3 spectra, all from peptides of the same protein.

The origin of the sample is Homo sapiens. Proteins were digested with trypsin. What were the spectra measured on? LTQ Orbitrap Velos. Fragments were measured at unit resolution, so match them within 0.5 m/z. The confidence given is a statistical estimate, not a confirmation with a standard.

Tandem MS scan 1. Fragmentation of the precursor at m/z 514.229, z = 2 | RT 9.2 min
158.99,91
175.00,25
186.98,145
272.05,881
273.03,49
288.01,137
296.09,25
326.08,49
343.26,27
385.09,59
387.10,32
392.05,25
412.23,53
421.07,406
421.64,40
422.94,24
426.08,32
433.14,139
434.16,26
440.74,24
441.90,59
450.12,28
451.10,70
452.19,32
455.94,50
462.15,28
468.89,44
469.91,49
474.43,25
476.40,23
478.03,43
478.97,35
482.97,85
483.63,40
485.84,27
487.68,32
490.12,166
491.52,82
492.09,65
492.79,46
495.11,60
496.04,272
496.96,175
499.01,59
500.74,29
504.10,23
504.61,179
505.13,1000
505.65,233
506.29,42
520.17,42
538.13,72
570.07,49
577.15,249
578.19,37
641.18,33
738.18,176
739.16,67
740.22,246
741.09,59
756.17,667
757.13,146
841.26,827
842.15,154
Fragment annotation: 175.00 = y1 +R | 272.05 = y2 +P | 387.10 = y3 +D | 490.12 = y4 +C | 577.15 = y5 +S | 740.22 = y6 +Y | 841.26 = y7 +T | 421.07 = y7^2 | 186.98 = b2 +SV | 288.01 = b3 +T | 451.10 = b4 +Y | 538.13 = b5 +S | 641.18 = b6 +C | 756.17 = b7 +D | 433.14 = b4-H2O | 520.17 = b5-H2O | 738.18 = b7-H2O | 158.99 = a2 | 505.13 = p-H2O^2 | 434.16 = b4-H2O iso1 | 578.19 = y5 iso1 | 739.16 = b7-H2O iso1 | 741.09 = y6 iso1 | 757.13 = b7 iso1 | 842.15 = y7 iso1
Candidates:
1) SVTYSCDPR [0.99]

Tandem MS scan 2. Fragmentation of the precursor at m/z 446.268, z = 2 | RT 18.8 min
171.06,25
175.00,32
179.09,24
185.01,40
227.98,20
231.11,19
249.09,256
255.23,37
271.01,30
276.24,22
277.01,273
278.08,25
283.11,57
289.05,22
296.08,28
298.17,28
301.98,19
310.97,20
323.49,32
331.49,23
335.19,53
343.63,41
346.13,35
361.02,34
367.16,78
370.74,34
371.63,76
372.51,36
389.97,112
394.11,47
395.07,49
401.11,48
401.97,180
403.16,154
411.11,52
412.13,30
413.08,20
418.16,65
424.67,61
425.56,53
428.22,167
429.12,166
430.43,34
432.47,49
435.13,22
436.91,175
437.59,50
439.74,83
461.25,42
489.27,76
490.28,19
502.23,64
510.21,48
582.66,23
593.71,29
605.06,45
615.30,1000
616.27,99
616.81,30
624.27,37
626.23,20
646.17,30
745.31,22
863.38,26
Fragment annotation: 346.13 = y3 +QAK | 403.16 = y4 +G | 502.23 = y5 +V | 615.30 = y6 +L | 277.01 = b2 +YI | 489.27 = b4 +LV | 745.31 = b7 +GQA | 249.09 = a2 | 461.25 = a4 | 436.91 = p-H2O^2 | 490.28 = b4 iso1 | 616.27 = y6 iso1
Candidates:
1) YILVGQAK [0.98]

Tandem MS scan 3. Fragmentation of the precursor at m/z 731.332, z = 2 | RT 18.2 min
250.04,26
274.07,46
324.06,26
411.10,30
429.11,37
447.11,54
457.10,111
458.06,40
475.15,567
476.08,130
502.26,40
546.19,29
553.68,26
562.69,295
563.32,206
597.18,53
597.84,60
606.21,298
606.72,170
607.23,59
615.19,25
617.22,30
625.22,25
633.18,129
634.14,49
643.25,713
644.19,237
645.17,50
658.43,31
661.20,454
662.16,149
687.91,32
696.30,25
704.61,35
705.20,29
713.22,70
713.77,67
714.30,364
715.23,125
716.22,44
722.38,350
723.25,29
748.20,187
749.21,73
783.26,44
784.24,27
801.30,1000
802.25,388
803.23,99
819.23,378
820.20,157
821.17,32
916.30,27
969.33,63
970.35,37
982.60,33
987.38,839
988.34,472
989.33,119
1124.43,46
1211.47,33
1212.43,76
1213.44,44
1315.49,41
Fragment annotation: 250.04 = y2 +CK | 546.19 = y5 +APQ | 643.25 = y6 +P | 714.30 = y7 +A | 801.30 = y8 +S | 987.38 = y9 +W | 1124.43 = y10 +H | 562.69 = y10^2 | 1211.47 = y11 +S | 606.21 = y11^2 | 687.91 = y12^2 +Y | 661.20 = b5 | 748.20 = b6 +S | 819.23 = b7 +A | 916.30 = b8 +P | 1212.43 = b11 +APQ | 1315.49 = b12 +C | 625.22 = y6-H2O | 696.30 = y7-H2O | 783.26 = y8-H2O | 447.11 = a4 | 633.18 = a5 | 457.10 = b4-H2O or y4-H2O | 475.15 = y4 or b4 | 722.38 = p-H2O^2 | 644.19 = y6 iso1 | 662.16 = b5 iso1 | 715.23 = y7 iso1 | 749.21 = b6 iso1 | 802.25 = y8 iso1 | 820.20 = b7 iso1 | 988.34 = y9 iso1 | 1213.44 = b11 iso1
Candidates:
1) SYSHWSAPAPQCK [0.99]

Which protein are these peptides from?
C4b-binding protein alpha chain (C4BPA, P04003).

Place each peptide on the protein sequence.
SVTYSCDPR (198-206), YILVGQAK (458-465), SYSHWSAPAPQCK (469-481).

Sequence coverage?
5% coverage, from 30 of 597 residues.